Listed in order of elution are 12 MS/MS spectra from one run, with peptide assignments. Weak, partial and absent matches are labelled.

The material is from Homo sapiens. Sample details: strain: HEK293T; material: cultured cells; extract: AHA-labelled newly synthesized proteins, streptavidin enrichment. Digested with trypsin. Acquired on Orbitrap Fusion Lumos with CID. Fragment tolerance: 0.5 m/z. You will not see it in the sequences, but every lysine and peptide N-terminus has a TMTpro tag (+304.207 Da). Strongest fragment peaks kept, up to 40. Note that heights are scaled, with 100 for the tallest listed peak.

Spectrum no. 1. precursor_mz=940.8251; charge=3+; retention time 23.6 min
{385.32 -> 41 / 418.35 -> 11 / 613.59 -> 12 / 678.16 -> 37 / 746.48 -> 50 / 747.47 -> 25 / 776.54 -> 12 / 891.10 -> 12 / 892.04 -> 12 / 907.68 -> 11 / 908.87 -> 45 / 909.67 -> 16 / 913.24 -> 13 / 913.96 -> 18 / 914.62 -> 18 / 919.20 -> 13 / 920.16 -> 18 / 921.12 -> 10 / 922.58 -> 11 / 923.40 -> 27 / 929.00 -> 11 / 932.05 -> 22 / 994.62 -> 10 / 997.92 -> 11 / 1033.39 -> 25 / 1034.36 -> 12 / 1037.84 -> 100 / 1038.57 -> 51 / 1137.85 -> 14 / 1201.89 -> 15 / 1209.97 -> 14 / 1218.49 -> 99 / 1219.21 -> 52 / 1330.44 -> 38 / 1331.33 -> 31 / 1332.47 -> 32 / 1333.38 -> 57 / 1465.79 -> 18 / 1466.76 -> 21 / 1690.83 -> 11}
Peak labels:
m/z 385.32: y3
m/z 418.35: b1
m/z 613.59: b8(2+)
m/z 678.16: b9(2+)
m/z 746.48: b4
m/z 747.47: b4+i
m/z 913.96: b13(2+)
m/z 994.62: y10
m/z 997.92: b15(2+)
m/z 1033.39: b16(2+)
m/z 1037.84: y19(2+)
m/z 1137.85: y21(2+)
m/z 1201.89: y22(2+)
m/z 1218.49: b20(2+)
m/z 1466.76: y14
Likeliest peptide: LQAEPRPEEPPN(deam)YPAAPASDPLR (speculative); LQ(deam)AEPRPEEPPNYPAAPASDPLR (speculative); LQAEPRPEEPPNYPAAPASDPLR via the M+1 peak (speculative)

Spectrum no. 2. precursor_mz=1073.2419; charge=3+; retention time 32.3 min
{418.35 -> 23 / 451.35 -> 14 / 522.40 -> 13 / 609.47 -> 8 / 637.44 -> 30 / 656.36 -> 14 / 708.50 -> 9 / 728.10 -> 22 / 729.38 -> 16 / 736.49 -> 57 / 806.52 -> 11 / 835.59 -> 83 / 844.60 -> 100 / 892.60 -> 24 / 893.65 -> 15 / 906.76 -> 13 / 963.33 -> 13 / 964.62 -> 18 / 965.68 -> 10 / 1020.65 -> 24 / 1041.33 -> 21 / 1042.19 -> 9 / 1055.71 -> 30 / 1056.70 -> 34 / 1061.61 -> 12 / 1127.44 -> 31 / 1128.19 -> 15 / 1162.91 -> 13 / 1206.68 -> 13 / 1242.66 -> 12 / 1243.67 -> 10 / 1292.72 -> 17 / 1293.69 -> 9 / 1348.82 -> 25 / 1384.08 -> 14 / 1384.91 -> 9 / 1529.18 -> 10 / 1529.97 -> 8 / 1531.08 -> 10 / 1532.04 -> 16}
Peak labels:
m/z 451.35: y1
m/z 522.40: y2
m/z 656.36: b3-NH3
m/z 806.52: y5
m/z 964.62: y7
m/z 965.68: y7+i
m/z 1020.65: b16(2+)
m/z 1127.44: b18(2+)
m/z 1206.68: b20(2+)
m/z 1292.72: y10
m/z 1293.69: y10+i
m/z 1348.82: b23(2+)
m/z 1384.08: b24(2+)
Likeliest peptide: RPDVVEN(deam)QPDAASQLNVDASGNLAK (speculative); RPDVVENQ(deam)PDAASQLNVDASGNLAK (speculative); RPDVVENQPDAASQ(deam)LNVDASGNLAK (speculative); RPDVVENQPDAASQLN(deam)VDASGNLAK (speculative)
The fragments leave the site open.
Taxon: Homo sapiens

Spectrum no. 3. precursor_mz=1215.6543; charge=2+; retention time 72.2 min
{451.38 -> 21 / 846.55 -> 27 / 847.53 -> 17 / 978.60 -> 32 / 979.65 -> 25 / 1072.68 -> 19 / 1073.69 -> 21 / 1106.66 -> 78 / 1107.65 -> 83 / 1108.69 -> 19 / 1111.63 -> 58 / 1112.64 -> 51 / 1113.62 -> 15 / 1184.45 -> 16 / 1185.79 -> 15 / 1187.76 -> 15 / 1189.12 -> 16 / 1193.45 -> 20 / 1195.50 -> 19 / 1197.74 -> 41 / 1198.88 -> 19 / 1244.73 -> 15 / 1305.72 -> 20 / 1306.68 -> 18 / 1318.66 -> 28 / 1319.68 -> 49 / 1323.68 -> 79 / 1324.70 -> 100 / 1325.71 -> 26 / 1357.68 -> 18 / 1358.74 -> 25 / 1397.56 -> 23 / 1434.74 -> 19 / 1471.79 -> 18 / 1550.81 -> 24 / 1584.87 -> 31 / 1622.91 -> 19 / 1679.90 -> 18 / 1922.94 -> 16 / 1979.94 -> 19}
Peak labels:
m/z 451.38: y1
m/z 846.55: b5
m/z 847.53: b5+i
m/z 1072.68: b7
m/z 1187.76: b8
m/z 1358.74: y9
m/z 1471.79: y10
m/z 1550.81: b11
m/z 1584.87: y11
m/z 1679.90: b12
m/z 1922.94: b14
m/z 1979.94: b15
Likeliest peptide: QLGQDLLN(deam)SYIENEGK (fair)

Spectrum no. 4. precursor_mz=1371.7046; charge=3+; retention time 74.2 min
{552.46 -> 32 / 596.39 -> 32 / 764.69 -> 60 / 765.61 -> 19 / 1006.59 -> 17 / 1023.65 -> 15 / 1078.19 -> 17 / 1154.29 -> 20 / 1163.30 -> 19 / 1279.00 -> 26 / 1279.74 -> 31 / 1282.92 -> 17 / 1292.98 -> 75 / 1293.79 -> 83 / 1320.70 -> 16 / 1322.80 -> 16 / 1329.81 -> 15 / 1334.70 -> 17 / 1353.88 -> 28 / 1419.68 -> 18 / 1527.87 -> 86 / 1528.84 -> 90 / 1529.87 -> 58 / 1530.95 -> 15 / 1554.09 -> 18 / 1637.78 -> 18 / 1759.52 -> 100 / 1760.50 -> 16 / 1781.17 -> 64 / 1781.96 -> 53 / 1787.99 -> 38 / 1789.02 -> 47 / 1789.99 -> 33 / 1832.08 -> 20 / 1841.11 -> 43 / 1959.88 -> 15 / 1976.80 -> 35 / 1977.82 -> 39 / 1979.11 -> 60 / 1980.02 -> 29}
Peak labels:
m/z 552.46: y2
m/z 596.39: b2
m/z 764.69: y13(2+)
m/z 1006.59: b6
m/z 1023.65: y7
m/z 1292.98: b20(2+)
m/z 1320.70: b9
m/z 1419.68: b10
m/z 1527.87: y13
m/z 1528.84: y13+i
m/z 1787.99: y15
m/z 1789.02: y15+i
Likeliest peptide: QYPANQGQEVEYFVAGTHPYPPGPGVALTADTK via the M+2 peak (tentative); QYPAN(deam)QGQEVEYFVAGTHPYPPGPGVALTADTK via the M+1 peak (speculative); QYPANQGQ(deam)EVEYFVAGTHPYPPGPGVALTADTK via the M+1 peak (speculative)
The 1 Da shift has two readings: isotope or deamidation.
Taxon: Homo sapiens

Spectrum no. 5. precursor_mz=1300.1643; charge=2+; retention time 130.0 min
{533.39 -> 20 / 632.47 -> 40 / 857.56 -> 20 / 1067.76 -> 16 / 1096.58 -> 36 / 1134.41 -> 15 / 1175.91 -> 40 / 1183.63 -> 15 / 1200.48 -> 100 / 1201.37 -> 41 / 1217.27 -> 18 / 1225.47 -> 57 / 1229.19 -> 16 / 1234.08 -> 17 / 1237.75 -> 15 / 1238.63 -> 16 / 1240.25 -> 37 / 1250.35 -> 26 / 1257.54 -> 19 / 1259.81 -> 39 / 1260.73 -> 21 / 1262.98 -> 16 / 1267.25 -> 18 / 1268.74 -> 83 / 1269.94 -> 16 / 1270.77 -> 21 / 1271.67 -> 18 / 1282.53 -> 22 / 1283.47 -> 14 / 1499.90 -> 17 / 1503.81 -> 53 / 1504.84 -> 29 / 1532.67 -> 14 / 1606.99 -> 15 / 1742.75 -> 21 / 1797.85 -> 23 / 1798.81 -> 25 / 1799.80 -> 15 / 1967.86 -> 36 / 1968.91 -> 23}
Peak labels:
m/z 533.39: b2
m/z 632.47: b3
m/z 857.56: b5
m/z 1067.76: b7
m/z 1096.58: y9
m/z 1183.63: b17(2+)
m/z 1259.81: y10
m/z 1260.73: y10+i
m/z 1503.81: b10
m/z 1504.84: b10+i
m/z 1532.67: y12
m/z 1742.75: y14
m/z 1967.86: y16
m/z 1968.91: y16+i
Likeliest peptide: VEVPQPLSWYPEELAWHTN (good)
Formula: C116[13C]7H176N26[15N]2O34
Mass error: +2.4 ppm
Taxon: Homo sapiens
Cleavage: one end was not made by the enzyme
Residues the ladder does not order: V1-E2, P4-Q5, P6-L7, S8-W9, P11-H17, T18-N19

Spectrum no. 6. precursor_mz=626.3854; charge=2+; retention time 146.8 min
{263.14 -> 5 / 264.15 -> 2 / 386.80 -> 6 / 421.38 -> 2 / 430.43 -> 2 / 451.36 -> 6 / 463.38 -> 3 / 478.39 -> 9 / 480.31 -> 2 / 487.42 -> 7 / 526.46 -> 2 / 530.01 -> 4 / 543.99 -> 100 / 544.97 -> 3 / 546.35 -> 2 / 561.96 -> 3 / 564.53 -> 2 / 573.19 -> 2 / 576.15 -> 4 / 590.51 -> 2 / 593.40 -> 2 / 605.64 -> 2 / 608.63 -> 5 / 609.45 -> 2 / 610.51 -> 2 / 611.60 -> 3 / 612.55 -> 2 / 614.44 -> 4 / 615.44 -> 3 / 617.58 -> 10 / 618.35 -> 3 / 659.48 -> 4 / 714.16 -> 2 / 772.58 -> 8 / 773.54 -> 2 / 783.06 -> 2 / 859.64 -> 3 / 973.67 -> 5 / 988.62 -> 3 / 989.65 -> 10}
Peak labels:
m/z 463.38: y4-NH3
m/z 480.31: y4
m/z 546.35: b2
m/z 593.40: y5
m/z 617.58: parent-H2O(2+)
m/z 659.48: b3
m/z 772.58: b4
m/z 773.54: b4+i
m/z 859.64: b5
m/z 973.67: b6
Likeliest peptide: LQLLSNLF (good)
Formula: C53[13C]7H99N11[15N]2O15
Mass error: +0.3 ppm
Taxon: Homo sapiens
Cleavage: one end was not made by the enzyme
Residues the ladder does not order: L1-Q2, L7-F8

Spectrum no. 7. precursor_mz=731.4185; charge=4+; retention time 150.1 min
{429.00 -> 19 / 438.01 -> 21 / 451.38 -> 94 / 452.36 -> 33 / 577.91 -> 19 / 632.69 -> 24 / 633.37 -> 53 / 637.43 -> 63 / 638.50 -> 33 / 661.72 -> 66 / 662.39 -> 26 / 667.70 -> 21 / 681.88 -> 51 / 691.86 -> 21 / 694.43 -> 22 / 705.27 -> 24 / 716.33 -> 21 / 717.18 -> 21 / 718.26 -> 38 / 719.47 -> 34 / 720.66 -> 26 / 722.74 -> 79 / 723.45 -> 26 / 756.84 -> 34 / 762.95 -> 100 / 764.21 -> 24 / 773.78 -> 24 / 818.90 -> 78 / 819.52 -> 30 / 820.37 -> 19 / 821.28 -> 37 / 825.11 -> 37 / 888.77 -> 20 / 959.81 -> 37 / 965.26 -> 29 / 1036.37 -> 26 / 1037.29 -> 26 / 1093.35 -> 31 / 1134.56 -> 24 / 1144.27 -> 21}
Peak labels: none made
Likeliest peptide: no reliable match

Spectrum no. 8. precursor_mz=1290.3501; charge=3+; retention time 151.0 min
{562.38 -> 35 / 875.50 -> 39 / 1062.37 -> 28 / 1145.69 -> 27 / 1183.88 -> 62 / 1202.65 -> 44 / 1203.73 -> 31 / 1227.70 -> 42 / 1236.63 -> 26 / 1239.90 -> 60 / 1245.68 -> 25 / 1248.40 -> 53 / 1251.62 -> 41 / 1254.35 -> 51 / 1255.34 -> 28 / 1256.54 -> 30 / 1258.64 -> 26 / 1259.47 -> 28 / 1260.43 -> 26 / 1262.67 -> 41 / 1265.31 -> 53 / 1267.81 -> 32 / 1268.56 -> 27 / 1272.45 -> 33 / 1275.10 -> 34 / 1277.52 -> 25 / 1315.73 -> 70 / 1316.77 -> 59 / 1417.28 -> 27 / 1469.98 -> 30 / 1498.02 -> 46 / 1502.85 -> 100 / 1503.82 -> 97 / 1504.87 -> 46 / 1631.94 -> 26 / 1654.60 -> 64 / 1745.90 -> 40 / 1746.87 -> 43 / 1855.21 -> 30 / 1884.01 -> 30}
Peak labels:
m/z 562.38: b3
m/z 875.50: b6
m/z 1062.37: b17(2+)
m/z 1145.69: y9
m/z 1183.88: b19(2+)
m/z 1202.65: b9
m/z 1203.73: b9+i
m/z 1258.64: y10
m/z 1277.52: y21(2+)
m/z 1315.73: b10
m/z 1316.77: b10+i
m/z 1469.98: b24(2+)
m/z 1498.02: y25(2+)
m/z 1502.85: y12
m/z 1503.82: y12+i
m/z 1631.94: y13
m/z 1654.60: y28(2+)
m/z 1746.87: y14
m/z 1884.01: y15
Likeliest peptide: GSIPTDVEVLPTETEIHN(deam)EPFLTLWLTQVER (tentative); GSIPTDVEVLPTETEIHNEPFLTLWLTQVER via the M+1 peak (speculative)
The 1 Da shift has two readings: isotope or deamidation.

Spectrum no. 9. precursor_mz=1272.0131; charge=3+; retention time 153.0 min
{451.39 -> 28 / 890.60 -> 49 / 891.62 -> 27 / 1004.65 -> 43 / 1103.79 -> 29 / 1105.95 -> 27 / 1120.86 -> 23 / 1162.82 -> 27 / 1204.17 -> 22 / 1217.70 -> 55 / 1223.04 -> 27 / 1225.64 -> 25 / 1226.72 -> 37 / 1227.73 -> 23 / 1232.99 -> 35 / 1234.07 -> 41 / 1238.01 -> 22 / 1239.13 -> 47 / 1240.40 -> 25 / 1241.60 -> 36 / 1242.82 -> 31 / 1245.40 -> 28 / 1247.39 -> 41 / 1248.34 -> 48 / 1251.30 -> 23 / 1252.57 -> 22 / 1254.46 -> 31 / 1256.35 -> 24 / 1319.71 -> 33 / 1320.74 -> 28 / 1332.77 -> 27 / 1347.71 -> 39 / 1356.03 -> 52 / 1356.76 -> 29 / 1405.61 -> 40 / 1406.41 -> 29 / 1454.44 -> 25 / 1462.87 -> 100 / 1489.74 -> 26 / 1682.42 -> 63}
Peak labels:
m/z 451.39: y1
m/z 890.60: y5
m/z 891.62: y5+i
m/z 1004.65: y6
m/z 1103.79: y7
m/z 1105.95: b16(2+)
m/z 1225.64: b8
m/z 1226.72: y19(2+)
m/z 1248.34: b19(2+)
m/z 1319.71: y9
m/z 1320.74: y9+i
m/z 1356.03: b21(2+)
m/z 1405.61: b22(2+)
m/z 1462.87: b23(2+)
m/z 1489.74: y11
Likeliest peptide: FFTGQLLNHIASLYNWN(deam)GITDVNPENVK (tentative); FFTGQLLN(deam)HIASLYNWNGITDVNPENVK (speculative); FFTGQLLNHIASLYN(deam)WNGITDVNPENVK (speculative); FFTGQ(deam)LLNHIASLYNWNGITDVNPENVK (speculative)
The fragments leave the site open.
Taxon: Homo sapiens

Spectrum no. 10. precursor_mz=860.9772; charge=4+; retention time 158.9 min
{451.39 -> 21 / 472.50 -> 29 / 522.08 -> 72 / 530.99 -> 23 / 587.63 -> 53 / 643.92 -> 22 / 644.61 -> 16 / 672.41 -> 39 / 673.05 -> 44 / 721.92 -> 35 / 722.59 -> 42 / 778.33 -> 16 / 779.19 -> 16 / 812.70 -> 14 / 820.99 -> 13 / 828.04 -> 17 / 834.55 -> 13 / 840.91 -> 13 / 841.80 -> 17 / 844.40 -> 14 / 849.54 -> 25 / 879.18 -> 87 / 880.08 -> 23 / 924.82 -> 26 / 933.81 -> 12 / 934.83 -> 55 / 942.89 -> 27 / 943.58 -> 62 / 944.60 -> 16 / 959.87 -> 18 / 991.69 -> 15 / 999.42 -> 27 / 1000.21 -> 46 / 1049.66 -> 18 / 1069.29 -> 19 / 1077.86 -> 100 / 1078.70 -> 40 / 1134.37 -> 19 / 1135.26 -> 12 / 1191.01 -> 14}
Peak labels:
m/z 530.99: b7(2+)
m/z 722.59: y14(2+)
m/z 879.18: y17(2+)
m/z 934.83: b15(2+)
m/z 942.89: y18(2+)
m/z 999.42: y19(2+) or b16(2+)
m/z 1077.86: y21(2+)
m/z 1134.37: y22(2+)
m/z 1191.01: y23(2+)
Likeliest peptide: LTLDLTVLLGVLQGQQQSLQQGAHSTGSSR via the M+1 peak (tentative)

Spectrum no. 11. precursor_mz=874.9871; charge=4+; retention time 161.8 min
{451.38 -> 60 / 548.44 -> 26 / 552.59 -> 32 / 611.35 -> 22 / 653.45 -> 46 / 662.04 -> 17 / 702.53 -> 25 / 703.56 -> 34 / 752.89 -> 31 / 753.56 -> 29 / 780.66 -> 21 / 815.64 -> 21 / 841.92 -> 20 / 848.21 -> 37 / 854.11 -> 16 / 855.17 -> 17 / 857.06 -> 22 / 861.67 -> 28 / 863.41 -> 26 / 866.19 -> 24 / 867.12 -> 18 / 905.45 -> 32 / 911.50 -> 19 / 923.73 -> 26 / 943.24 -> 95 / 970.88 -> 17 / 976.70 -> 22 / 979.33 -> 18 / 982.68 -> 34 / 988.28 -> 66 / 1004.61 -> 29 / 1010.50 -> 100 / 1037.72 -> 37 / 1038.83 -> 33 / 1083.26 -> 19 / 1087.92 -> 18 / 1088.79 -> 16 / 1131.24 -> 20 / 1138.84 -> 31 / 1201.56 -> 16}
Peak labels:
m/z 451.38: y1
m/z 552.59: y2
m/z 653.45: y3
m/z 702.53: b4
m/z 815.64: b5
m/z 923.73: y15(2+)
m/z 988.28: y16(2+)
m/z 1037.72: y17(2+)
m/z 1083.26: b18(2+)
m/z 1138.84: y19(2+)
Likeliest peptide: VIQGLYSGVTTVELDTLAAETAATLTTK and a sodium ion in place of a proton (+21.982 Da), position not fixed by the fragments (tentative)

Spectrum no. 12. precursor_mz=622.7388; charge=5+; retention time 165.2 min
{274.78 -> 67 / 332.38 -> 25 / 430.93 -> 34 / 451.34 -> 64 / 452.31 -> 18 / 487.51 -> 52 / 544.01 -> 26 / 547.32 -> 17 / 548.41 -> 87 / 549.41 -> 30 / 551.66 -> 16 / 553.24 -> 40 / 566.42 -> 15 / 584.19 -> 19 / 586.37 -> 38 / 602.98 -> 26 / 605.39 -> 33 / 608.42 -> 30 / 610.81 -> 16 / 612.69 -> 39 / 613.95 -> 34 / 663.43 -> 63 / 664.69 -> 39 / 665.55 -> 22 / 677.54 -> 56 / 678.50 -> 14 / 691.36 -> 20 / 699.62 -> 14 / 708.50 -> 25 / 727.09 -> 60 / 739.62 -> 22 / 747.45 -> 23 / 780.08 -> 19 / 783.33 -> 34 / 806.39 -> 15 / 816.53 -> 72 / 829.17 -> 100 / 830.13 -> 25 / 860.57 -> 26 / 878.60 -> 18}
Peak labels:
m/z 332.38: y3(2+)
m/z 451.34: y1
m/z 452.31: y1+i
m/z 547.32: b2
m/z 548.41: y2
m/z 549.41: y2+i
m/z 663.43: y3
m/z 677.54: y9(2+)
m/z 727.09: y10(2+)
m/z 747.45: b4
m/z 829.17: b12(2+)
m/z 860.57: b5
m/z 878.60: b13(2+)
Likeliest peptide: ELEALIQNLDNVVEDSM(ox)LVDPK via the M+1 peak (good)
Formula: C123[13C]14H228N28[15N]4O46S
Taxon: Homo sapiens
Residues the ladder does not order: E1-L2, E3-A4, I6-V12, E14-V19